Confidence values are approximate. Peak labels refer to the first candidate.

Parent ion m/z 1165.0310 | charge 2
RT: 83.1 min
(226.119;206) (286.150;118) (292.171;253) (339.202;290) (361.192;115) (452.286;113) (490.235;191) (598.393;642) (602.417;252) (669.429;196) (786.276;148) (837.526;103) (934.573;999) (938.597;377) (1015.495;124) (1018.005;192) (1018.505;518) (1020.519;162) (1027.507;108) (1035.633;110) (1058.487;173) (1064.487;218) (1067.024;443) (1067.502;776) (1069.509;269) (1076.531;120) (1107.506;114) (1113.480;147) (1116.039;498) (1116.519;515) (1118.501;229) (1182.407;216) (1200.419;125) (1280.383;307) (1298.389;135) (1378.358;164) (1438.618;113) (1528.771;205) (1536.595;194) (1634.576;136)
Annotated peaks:
* 1528.771 = y(14)
* 1058.487 = y(9)-NH3
* 1116.039 = p-H3PO4++
Sequences that fit:
  VAAS(ph)PKS(ph)PTAALNESLVEC(cam)PK - uncertain, 60%

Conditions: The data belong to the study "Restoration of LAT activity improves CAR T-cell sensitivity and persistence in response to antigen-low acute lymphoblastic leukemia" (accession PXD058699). The sample under study is from Homo sapiens. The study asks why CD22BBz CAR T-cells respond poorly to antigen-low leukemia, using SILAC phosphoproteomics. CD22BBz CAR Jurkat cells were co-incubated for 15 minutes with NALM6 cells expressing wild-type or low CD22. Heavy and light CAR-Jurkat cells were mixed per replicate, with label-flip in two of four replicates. Sample details: strain: Jurkat (CD22BBz CAR clone) co-incubated with NALM6; material: cells; time: 15 min co-incubation; extract: phosphopeptides (TiO2 and Fe-NTA enrichment); fraction: high pH fraction 5. Enzyme: trypsin. Fragmentation by HCD; spectra measured on Q Exactive HF-X.